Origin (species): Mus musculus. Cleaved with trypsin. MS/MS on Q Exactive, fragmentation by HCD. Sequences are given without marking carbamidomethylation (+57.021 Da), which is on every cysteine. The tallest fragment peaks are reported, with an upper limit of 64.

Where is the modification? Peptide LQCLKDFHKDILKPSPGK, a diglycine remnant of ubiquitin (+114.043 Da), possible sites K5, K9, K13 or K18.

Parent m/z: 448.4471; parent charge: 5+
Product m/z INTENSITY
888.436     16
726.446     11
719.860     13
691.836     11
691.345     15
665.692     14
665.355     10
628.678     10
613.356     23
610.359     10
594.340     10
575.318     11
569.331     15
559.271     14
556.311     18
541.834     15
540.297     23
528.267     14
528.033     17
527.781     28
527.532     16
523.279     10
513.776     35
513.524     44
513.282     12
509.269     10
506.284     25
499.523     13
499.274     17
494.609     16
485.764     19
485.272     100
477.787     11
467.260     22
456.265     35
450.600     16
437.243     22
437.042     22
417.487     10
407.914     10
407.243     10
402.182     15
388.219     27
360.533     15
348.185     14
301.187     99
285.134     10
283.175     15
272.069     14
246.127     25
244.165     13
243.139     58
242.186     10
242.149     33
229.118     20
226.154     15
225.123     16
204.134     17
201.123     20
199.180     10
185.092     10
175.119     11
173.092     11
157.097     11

What is seen for y12³⁺ at 456.265, y13³⁺ at 494.609 and y10²⁺ at 541.834 fits K5 and does not fit K9. Ion(s) y12³⁺ at 456.265, y13³⁺ at 494.609 and y10²⁺ at 541.834: match for K5, no match for K13. Modification at K5 explains y3 at 301.187, y12³⁺ at 456.265 and y5 at 485.272; modification at K18 does not. The site turns out to be K5: LQCLK[GG]DFHKDILKPSPGK.

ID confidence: good, 95%
Identified fragments: 485.272: y5, 301.187: y3, 243.139: y5²⁺, 456.265: y12³⁺, 242.149: b2, 388.219: y4, 467.260: y5-H2O, 201.123: internal DI-CO, 229.118: internal DI, 204.134: y2, 494.609: y13³⁺, 225.123: b2-NH3, 691.345: b10-H2O²⁺, 226.154: internal KP, 541.834: y10²⁺, 402.182: b3, 283.175: y3-H2O, 477.787: y9²⁺, 691.836: b10-NH3²⁺, 575.318: y14³⁺, 157.097: internal PS-CO, 726.446: y7, 610.359: y11²⁺, 185.092: internal PS, 285.134: internal FH, 407.243: y11³⁺, 242.186: internal LK